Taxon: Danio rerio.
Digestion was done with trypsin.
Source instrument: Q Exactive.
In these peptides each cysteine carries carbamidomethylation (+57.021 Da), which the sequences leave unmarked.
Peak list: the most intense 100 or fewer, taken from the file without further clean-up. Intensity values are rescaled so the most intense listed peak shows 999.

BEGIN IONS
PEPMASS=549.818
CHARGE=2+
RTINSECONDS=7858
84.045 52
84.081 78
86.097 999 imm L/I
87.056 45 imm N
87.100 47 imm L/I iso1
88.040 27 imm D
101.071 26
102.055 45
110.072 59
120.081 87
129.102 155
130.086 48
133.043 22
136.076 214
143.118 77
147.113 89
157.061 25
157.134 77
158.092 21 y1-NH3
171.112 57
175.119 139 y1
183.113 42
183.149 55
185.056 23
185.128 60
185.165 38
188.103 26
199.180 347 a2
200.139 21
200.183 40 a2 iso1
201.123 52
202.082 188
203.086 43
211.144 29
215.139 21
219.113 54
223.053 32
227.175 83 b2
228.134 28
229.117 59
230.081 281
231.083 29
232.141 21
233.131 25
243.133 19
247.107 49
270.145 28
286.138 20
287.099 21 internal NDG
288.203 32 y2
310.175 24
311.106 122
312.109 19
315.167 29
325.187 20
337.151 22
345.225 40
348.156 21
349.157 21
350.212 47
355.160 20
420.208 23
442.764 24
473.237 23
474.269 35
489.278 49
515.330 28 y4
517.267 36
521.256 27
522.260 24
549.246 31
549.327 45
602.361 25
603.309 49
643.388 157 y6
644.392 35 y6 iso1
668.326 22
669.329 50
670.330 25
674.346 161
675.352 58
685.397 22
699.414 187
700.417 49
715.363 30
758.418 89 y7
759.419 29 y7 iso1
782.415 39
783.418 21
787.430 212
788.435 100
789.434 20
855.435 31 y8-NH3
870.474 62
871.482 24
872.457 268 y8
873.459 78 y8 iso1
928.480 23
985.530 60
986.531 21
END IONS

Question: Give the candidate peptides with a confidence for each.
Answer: IINDGANILR
Reliability: 99%
Looks chimeric with: YM[+15.9949]IAEELGR/2 at m/z 549.27, with y2 232.141, b2 311.106, y3 345.225, y4 474.269, y5 603.309, y6 674.346, y7 787.430